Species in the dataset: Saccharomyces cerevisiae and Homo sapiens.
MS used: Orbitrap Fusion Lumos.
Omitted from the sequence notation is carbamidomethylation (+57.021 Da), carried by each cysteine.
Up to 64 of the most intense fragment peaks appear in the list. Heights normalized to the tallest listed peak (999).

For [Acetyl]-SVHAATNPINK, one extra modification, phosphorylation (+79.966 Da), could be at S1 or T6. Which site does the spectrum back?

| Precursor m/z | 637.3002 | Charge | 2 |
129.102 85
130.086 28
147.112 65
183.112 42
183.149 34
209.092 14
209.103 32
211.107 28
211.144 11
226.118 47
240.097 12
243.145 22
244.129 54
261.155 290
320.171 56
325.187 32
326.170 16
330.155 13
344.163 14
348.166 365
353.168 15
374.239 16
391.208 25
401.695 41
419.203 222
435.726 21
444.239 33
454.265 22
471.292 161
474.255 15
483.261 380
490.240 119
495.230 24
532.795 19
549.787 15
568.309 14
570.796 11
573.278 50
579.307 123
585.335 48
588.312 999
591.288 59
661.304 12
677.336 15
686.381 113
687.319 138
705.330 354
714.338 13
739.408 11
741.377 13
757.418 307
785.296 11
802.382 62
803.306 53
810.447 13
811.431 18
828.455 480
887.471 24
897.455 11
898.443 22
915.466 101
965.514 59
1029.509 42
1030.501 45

The modification sits at S1, so the peptide is [Acetyl]-S[Phospho]VHAATNPINK. A modification at S1 accounts for y9++ at 483.261, y7 at 757.418 and y8 at 828.455, whereas one at T6 does not.

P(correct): 99%
Marked peaks: 129.102 -> y1-H2O, 130.086 -> y1-NH3, 147.112 -> y1, 183.149 -> internal-PI-CO, 209.103 -> internal-HA, 211.107 -> b2-H3PO4, 211.144 -> internal-PI, 243.145 -> y2-H2O, 244.129 -> y2-NH3, 261.155 -> y2, 325.187 -> internal-NPI, 348.166 -> b3-H3PO4, 353.168 -> b7-H3PO4++, 374.239 -> y3, 401.695 -> b8-H3PO4++, 419.203 -> b4-H3PO4, 454.265 -> y4-NH3, 471.292 -> y4, 474.255 -> y9-H2O++, 483.261 -> y9++, 490.240 -> b5-H3PO4, 532.795 -> y10++, 568.309 -> y5-NH3, 585.335 -> y5, 588.312 -> prec-H3PO4++, 591.288 -> b6-H3PO4, 686.381 -> y6, 705.330 -> b7-H3PO4, 739.408 -> y7-H2O, 757.418 -> y7, 785.296 -> b7-H2O, 802.382 -> b8-H3PO4, 803.306 -> b7, 810.447 -> y8-H2O, 811.431 -> y8-NH3, 828.455 -> y8, 915.466 -> b9-H3PO4, 965.514 -> y9, 1029.509 -> b10-H3PO4, 1030.501 -> b10-H3PO4 iso1